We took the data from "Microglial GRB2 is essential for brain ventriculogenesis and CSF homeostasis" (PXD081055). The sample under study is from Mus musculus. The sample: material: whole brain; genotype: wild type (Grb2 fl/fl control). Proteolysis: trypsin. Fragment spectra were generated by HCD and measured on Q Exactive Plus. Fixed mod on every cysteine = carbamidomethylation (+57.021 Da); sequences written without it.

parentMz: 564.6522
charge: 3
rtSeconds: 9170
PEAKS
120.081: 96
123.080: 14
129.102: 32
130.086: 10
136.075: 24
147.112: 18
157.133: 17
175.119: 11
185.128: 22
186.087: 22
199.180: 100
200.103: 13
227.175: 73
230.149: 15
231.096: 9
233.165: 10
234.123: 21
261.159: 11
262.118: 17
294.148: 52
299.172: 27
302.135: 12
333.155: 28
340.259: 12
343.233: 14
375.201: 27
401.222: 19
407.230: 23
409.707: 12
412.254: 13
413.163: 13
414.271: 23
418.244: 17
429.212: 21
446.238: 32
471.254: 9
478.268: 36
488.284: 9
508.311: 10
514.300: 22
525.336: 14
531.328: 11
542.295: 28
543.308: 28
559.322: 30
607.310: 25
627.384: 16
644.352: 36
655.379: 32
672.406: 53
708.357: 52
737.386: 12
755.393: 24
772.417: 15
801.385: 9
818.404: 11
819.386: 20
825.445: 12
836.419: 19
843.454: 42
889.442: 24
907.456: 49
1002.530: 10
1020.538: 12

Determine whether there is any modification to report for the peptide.
Yes. Modification(s): oxidation on M14.

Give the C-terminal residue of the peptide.
Lysine (K)

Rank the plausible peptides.
ILLANFLAQTEALM[Oxidation]K - 99%

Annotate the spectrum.
y1 (147.112), y2 (294.148), y3 (407.230), y4 (478.268), y5 (607.310), y6 (708.357), y7 (836.419), y8 (907.456), y9 (1020.538), b2 (227.175), b3 (340.259), b5 (525.336), b6 (672.406), y1-H2O (129.102), y1-NH3 (130.086), y2-CH4SO (230.149), y3-CH4SO (343.233), y4-CH4SO (414.271), y5-CH4SO (543.308), y7-CH4SO (772.417), y7-H2O (818.404), y7-NH3 (819.386), y7-H2O++ (409.707), y8-CH4SO (843.454), y8-H2O (889.442), y9-H2O (1002.530), b5-NH3 (508.311), b6-NH3 (655.379), a2 (199.180), int LA-CO (157.133), int LA (185.128), int AN (186.087), int AQ (200.103), int TE (231.096), int FL-CO (233.165), int NF-CO (234.123), int FL (261.159), int NF (262.118), int LAN (299.172), int TEA (302.135), int ANF (333.155), int NFL (375.201), int LLAN (412.254), int LANF (446.238), immonium F (120.081)